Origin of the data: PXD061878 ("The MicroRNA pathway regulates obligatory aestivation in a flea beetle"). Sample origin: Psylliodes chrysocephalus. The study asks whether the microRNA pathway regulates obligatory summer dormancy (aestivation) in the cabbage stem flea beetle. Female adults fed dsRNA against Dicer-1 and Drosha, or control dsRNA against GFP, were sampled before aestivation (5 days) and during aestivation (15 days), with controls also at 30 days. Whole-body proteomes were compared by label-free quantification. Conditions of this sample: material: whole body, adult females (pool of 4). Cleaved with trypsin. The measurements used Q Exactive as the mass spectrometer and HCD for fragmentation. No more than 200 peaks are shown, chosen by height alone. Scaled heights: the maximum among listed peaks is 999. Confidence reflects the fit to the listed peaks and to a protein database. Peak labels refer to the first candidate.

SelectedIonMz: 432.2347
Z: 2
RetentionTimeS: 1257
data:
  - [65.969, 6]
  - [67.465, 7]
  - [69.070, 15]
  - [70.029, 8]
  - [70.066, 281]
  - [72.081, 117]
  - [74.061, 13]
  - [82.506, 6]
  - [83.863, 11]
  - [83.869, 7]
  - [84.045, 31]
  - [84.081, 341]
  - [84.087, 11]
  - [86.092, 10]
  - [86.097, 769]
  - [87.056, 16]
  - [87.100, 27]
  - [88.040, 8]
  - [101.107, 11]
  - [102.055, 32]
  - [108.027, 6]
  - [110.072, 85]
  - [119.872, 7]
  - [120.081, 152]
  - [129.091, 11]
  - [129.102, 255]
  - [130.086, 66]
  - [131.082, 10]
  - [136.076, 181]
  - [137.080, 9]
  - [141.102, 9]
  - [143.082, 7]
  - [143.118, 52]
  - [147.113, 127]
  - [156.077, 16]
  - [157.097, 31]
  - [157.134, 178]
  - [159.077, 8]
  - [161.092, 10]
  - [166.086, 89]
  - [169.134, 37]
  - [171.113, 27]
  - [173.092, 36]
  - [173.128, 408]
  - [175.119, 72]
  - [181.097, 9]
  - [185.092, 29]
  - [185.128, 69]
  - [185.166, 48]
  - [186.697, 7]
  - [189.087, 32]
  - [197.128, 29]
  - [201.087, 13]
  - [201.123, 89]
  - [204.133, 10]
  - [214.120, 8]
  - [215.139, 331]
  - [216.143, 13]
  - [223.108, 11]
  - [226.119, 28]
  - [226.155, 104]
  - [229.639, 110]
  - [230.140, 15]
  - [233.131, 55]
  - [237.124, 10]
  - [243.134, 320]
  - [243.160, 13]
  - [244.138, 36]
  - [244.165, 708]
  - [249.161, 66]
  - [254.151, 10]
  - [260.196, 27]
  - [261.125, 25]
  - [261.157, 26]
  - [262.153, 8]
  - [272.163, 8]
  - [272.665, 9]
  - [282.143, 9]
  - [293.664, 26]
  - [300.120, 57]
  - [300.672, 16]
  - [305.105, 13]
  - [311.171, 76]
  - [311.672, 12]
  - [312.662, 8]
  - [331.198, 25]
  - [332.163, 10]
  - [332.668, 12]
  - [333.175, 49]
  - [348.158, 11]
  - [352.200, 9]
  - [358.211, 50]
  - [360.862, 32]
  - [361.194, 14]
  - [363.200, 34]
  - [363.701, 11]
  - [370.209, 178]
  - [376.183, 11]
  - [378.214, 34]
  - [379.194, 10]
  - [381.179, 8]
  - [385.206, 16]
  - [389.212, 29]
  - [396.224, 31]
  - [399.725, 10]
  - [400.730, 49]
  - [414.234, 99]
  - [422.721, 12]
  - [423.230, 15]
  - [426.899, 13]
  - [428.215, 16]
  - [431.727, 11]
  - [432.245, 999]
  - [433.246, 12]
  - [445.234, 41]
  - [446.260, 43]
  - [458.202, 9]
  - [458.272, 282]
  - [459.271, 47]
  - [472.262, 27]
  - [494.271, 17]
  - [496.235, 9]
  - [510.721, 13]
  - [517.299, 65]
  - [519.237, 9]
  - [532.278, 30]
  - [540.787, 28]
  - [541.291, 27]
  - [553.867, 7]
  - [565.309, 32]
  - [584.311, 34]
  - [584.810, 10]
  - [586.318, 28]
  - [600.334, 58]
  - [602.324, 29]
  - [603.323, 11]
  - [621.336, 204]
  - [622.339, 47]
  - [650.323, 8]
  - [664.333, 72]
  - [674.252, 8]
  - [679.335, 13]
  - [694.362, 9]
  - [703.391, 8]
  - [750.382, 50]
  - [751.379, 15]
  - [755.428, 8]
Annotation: 175.119 -> y(1), 262.153 -> y(2), 458.272 -> y(4), 229.639 -> y(4)++, 621.336 -> y(5), 311.171 -> y(5)++, 750.382 -> y(6), 243.134 -> b(2), 602.324 -> b(5), 244.138 -> y(2)-H2O, 584.311 -> b(5)-H2O, 215.139 -> a(2), 423.230 -> precursor-H2O++, 70.066 -> immonium P, 72.081 -> immonium V, 84.045 -> immonium E-H2O, 86.097 -> immonium L/I, 102.055 -> immonium E, 136.076 -> immonium Y, 87.100 -> immonium L/I iso1, 137.080 -> immonium Y iso1, 216.143 -> a(2) iso1, 230.140 -> y(4)++ iso1, 311.672 -> y(5)++ iso1, 459.271 -> y(4) iso1, 603.323 -> b(5) iso1, 622.339 -> y(5) iso1, 751.379 -> y(6) iso1
Candidate: IEYPVSR
Reliability: 90%
Modified residues: none | Precursor mass error: -0.0 ppm | Intensity explained: 34% | Bonds covered: 5 of 6 | Neutral mass: 862.455 Da | Order not shown by the fragments: P4-V5